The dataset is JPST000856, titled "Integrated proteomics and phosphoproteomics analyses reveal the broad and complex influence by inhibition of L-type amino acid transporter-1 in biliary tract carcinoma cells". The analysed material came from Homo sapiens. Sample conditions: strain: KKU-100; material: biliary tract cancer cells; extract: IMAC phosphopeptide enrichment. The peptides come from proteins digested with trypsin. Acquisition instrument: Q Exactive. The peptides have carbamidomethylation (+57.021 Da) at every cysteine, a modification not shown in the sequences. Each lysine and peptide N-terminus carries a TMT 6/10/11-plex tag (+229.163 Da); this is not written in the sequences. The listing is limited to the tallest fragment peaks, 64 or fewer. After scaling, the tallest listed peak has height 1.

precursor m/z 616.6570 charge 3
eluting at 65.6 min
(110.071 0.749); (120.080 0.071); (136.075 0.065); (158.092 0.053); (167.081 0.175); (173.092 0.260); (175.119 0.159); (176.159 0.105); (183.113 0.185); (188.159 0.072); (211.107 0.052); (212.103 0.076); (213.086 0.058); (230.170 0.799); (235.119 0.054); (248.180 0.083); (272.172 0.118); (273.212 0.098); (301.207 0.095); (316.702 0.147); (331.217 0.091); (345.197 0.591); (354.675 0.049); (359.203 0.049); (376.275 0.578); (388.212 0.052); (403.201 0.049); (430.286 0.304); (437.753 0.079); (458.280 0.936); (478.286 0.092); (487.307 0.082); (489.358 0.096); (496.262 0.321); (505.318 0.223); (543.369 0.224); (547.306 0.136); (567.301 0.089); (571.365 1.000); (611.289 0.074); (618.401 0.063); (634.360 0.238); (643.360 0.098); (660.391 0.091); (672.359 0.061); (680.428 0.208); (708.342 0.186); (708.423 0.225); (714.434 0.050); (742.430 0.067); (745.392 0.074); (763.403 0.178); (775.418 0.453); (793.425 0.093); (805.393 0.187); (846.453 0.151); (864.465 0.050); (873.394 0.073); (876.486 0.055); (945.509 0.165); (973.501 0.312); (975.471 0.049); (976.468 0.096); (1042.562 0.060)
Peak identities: 110.071 immonium H, 230.170 cleaved tag, 235.119 int(HP), 345.197 b(1), 376.275 y(1), 430.286 a(2), 437.753 b(6)-H3PO4^2, 458.280 b(2), 487.307 y(2)-H2O, 505.318 y(2), 543.369 a(3), 571.365 b(3), 634.360 y(3), 680.428 a(4), 708.423 b(4), 745.392 y(4)-H2O, 763.403 y(4), 876.486 y(5), 945.509 y(6)-H3PO4, 1042.562 y(7)-H3PO4
Suggested sequence: DLLHPS(ph)LEEEK
Certainty: 99%
Formula: C73[13C]8H133N16[15N]2O28P | Theoretical neutral mass: 1846.9483 Da | Mass error: +0.4 ppm | Explained intensity: 57% | Backbone bonds with an ion: 9 of 10 | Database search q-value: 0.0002 | Protein match: Ribosomal protein eS27-like (RPS27L, Q71UM5) | Position in protein: 6-16 | Observed mass: 1846.949 Da | Order not fixed by the main ion series: P5-S6